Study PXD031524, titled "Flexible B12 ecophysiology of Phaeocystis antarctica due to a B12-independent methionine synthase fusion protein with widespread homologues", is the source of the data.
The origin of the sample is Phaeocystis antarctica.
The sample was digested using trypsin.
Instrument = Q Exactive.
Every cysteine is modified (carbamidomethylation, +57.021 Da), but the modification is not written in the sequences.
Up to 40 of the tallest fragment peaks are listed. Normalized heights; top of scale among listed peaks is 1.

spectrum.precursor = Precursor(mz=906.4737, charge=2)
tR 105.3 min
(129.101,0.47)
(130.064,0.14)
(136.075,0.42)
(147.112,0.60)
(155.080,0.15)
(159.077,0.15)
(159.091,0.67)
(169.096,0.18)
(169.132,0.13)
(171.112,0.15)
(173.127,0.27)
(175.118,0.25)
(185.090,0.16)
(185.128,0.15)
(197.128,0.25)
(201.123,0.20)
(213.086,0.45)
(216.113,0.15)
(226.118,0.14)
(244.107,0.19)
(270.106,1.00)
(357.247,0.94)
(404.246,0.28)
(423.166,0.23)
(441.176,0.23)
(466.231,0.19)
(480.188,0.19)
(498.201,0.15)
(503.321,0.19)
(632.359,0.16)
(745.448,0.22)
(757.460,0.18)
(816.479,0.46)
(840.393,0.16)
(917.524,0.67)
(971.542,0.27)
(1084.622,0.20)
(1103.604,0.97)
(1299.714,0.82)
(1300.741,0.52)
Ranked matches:
* GWGPDPVWTALEVGSIK (0.99)
Error: +4.1 ppm
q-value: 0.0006
Protein: FAD-binding FR-type domain-containing protein (PANT1444_LOCUS22166, A0A7S0I6K3)
Protein positions: 48-64
Taxon: Phaeocystis antarctica
Measured neutral mass: 1810.933 Da
Order not shown by the fragments: G1-W2, G3-D5, P6-V7, G14-I16
Peak assignments:
  270.106 internal GPD
  1103.604 y10
  1299.714 y12
  917.524 y9
  159.091 immonium W
  147.112 y1
  129.101 y1-H2O
  816.479 y8
  213.086 internal PD
  404.246 y4
  173.127 internal SI-CO
  197.128 internal PV
  745.448 y7
  201.123 internal SI
  503.321 y5
  244.107 b2
  632.359 y6
  185.090 internal PD-CO
  185.128 internal AL
  216.113 a2
  155.080 internal GP
  169.132 internal PV-CO